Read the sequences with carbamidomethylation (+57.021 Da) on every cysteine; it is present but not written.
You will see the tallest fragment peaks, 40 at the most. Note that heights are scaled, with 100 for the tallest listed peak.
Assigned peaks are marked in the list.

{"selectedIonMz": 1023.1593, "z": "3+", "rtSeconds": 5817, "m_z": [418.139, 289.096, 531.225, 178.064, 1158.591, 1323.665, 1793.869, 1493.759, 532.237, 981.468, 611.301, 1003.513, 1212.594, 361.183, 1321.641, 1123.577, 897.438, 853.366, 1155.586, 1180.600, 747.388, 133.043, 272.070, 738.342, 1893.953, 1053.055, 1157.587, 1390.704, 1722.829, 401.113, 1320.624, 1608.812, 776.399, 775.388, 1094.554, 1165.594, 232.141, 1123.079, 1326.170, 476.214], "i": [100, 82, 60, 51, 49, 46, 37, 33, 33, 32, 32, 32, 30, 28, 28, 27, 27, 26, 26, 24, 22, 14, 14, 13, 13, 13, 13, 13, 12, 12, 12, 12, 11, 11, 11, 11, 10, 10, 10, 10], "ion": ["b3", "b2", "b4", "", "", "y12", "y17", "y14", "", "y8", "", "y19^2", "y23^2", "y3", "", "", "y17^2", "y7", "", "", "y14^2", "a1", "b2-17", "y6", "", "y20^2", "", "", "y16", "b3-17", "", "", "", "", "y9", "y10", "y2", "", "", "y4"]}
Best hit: CQELIDGM[Oxidation]VLVANDGISAAIKDVYDEGR - 99%
Mods: oxidation on M8; Molecular formula: C129H211N35O47S2; Share of listed intensity explained: 64%; Bond coverage: 18 of 27; Protein: Threonine dehydratase 2 biosynthetic, chloroplastic (TD2, P25306); Taxon: Solanum lycopersicum; Neutral mass: 3066.456 Da

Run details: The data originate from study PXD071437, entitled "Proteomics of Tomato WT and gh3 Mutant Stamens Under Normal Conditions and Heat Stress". The sample material stems from Solanum lycopersicum. Protein cleavage by trypsin. Instrument = Q Exactive.